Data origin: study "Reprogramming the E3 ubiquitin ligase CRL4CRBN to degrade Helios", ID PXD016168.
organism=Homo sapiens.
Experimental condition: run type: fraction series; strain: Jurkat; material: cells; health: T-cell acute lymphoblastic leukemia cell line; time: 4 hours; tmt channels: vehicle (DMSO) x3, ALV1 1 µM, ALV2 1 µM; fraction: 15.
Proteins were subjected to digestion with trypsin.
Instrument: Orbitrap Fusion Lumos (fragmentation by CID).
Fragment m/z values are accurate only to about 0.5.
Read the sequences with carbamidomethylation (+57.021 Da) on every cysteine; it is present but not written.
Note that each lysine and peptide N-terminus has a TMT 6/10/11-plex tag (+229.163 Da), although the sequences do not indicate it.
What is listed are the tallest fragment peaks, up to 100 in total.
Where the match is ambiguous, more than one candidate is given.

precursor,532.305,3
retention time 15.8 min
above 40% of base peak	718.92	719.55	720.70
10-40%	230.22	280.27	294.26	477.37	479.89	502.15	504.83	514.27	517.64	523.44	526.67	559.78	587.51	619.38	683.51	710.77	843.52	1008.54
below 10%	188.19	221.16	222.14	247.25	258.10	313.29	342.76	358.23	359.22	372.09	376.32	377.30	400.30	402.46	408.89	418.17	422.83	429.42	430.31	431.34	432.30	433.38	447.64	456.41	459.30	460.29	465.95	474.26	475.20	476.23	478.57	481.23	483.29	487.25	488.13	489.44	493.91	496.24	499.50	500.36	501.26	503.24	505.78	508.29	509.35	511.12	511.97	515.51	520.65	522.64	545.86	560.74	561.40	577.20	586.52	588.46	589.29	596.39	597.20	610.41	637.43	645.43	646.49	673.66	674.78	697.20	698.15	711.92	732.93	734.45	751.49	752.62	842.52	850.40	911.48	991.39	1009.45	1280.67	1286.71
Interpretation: KPCNCTK
Certainty: 99%
Mods: only the fixed ones
Formula: C59[13C]12H122N15[15N]3O18S2
Cleavages seen: 6 of 6
Species: Homo sapiens
Measured neutral mass: 1593.893 Da
Order taken from the database: none
Peaks accounted for:
* 294.26 = b1(2+)
* 358.23 = y1-H2O
* 376.32 = y1
* 377.30 = y1 M+1
* 422.83 = b3(2+)
* 456.41 = y5(2+)
* 460.29 = y2-NH3
* 477.37 = y2
* 478.57 = y2 M+1
* 479.89 = b4(2+)
* 504.83 = y6(2+)
* 526.67 = precursor-H2O(3+)
* 559.78 = b5(2+)
* 587.51 = b1
* 588.46 = b1 M+1
* 610.41 = b6(2+)
* 619.38 = y3-H2O
* 637.43 = y3
* 734.45 = y4-NH3
* 751.49 = y4
* 752.62 = y4 M+1
* 1008.54 = y6
* 1009.45 = y6 M+1